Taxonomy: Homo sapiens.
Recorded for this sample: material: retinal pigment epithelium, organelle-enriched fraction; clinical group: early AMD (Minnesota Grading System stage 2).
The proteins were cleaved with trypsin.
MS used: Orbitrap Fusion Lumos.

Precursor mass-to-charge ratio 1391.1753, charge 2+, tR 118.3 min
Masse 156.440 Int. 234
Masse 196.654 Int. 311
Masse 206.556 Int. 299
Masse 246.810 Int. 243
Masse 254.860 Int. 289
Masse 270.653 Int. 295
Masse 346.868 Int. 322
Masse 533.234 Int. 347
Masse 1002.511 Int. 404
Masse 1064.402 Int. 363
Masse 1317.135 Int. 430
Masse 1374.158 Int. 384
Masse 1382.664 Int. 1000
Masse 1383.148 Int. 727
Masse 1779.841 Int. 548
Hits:
* QFEGLADKLSFGLEDEPLETATKEN [60%]
Peak identities:
Masse 156.440 Int. 234 = ?
Masse 196.654 Int. 311 = ?
Masse 206.556 Int. 299 = ?
Masse 246.810 Int. 243 = ?
Masse 254.860 Int. 289 = ?
Masse 270.653 Int. 295 = ?
Masse 346.868 Int. 322 = ?
Masse 533.234 Int. 347 = ?
Masse 1002.511 Int. 404 = b9
Masse 1064.402 Int. 363 = ?
Masse 1317.135 Int. 430 = ?
Masse 1374.158 Int. 384 = ?
Masse 1382.664 Int. 1000 = prec-NH3++
Masse 1383.148 Int. 727 = ?
Masse 1779.841 Int. 548 = b16